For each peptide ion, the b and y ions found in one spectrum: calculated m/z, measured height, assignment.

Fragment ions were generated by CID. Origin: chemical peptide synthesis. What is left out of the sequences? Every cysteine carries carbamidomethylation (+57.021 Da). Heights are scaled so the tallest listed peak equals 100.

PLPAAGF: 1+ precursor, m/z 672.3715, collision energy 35
294.145;3 [y3]
308.197;1 [b3]
365.182;1 [y4]
379.234;5 [b4]
450.271;24 [b5]
462.235;100 [y5]
507.293;14 [b6]
575.319;2 [y6]

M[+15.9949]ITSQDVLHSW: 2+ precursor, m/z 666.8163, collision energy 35
205.097;4 [y1]
261.127;37 [b2]
292.129;15 [y2]
321.174;2 [y5++]
362.174;24 [b3]
429.188;29 [y3]
449.206;4 [b4]
486.233;2 [y8++]
521.255;11 [b9++]
536.757;4 [y9++]
542.272;35 [y4]
564.771;35 [b10++]
577.265;10 [b5]
593.299;2 [y10++]
641.341;23 [y5]
692.292;9 [b6]
756.367;32 [y6]
791.360;11 [b7]
884.426;16 [y7]
904.444;12 [b8]
971.458;52 [y8]
1041.503;18 [b9]
1072.506;100 [y9]
1128.535;8 [b10]
1185.590;2 [y10]

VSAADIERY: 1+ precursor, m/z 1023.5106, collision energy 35
338.182;17 [y2]
444.209;4 [b5]
467.225;3 [y3]
557.293;2 [b6]
580.309;100 [y4]
686.336;2 [b7]
695.336;8 [y5]
766.373;2 [y6]
837.410;6 [y7]
842.437;41 [b8]
924.442;2 [y8]

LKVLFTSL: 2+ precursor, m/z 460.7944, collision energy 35
132.102;3 [y1]
219.134;31 [y2]
227.673;1 [b4++]
242.186;27 [b2]
301.207;1 [b5++]
320.182;33 [y3]
341.255;9 [b3]
351.731;1 [b6++]
395.247;22 [b7++]
404.252;5 [y7++]
454.339;100 [b4]
467.250;29 [y4]
580.334;8 [y5]
601.407;43 [b5]
679.403;39 [y6]
702.455;19 [b6]
789.487;35 [b7]
807.497;5 [y7]